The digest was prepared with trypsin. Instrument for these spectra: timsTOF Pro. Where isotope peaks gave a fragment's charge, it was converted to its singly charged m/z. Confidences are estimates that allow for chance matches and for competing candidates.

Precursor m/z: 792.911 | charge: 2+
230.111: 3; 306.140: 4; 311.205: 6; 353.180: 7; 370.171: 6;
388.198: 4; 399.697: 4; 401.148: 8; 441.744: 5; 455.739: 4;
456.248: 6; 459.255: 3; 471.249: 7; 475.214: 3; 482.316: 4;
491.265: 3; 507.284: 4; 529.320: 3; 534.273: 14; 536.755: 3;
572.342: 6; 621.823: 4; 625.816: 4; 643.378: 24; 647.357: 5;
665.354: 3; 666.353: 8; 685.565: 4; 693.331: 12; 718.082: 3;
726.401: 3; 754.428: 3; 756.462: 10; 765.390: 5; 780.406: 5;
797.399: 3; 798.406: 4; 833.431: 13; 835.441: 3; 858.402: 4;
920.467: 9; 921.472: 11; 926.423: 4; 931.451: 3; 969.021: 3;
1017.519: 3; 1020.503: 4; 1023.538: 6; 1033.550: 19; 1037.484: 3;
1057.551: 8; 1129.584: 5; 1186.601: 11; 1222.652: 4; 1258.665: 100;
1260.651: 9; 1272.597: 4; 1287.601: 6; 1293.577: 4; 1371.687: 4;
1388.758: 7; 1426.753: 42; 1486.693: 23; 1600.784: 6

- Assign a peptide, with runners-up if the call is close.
  1. GTPAPQISWIFPDR	0.99

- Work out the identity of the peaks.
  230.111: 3 [?]; 306.140: 4 [?]; 311.205: 6 [?]; 353.180: 7 [?]; 370.171: 6 [y3-17];
388.198: 4 [?]; 399.697: 4 [?]; 401.148: 8 [?]; 441.744: 5 [?]; 455.739: 4 [?];
456.248: 6 [?]; 459.255: 3 [?]; 471.249: 7 [?]; 475.214: 3 [?]; 482.316: 4 [?];
491.265: 3 [?]; 507.284: 4 [?]; 529.320: 3 [?]; 534.273: 14 [y4]; 536.755: 3 [?];
572.342: 6 [?]; 621.823: 4 [?]; 625.816: 4 [?]; 643.378: 24 [?]; 647.357: 5 [y5];
665.354: 3 [b7]; 666.353: 8 [?]; 685.565: 4 [?]; 693.331: 12 [?]; 718.082: 3 [?];
726.401: 3 [?]; 754.428: 3 [?]; 756.462: 10 [?]; 765.390: 5 [?]; 780.406: 5 [?];
797.399: 3 [?]; 798.406: 4 [?]; 833.431: 13 [y6]; 835.441: 3 [?]; 858.402: 4 [?];
920.467: 9 [y7]; 921.472: 11 [y7+i]; 926.423: 4 [?]; 931.451: 3 [?]; 969.021: 3 [?];
1017.519: 3 [?]; 1020.503: 4 [?]; 1023.538: 6 [?]; 1033.550: 19 [y8]; 1037.484: 3 [?];
1057.551: 8 [?]; 1129.584: 5 [?]; 1186.601: 11 [?]; 1222.652: 4 [?]; 1258.665: 100 [y10];
1260.651: 9 [?]; 1272.597: 4 [?]; 1287.601: 6 [?]; 1293.577: 4 [?]; 1371.687: 4 [?];
1388.758: 7 [?]; 1426.753: 42 [y12]; 1486.693: 23 [?]; 1600.784: 6 [?]

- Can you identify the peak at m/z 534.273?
  For m/z 534.273, the assignment is y4: the last 4 residues (FPDR), charge 1+.

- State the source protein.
  Matrix-remodeling-associated protein 5 (MXRA5, Q9NR99), residues 1976 to 1989.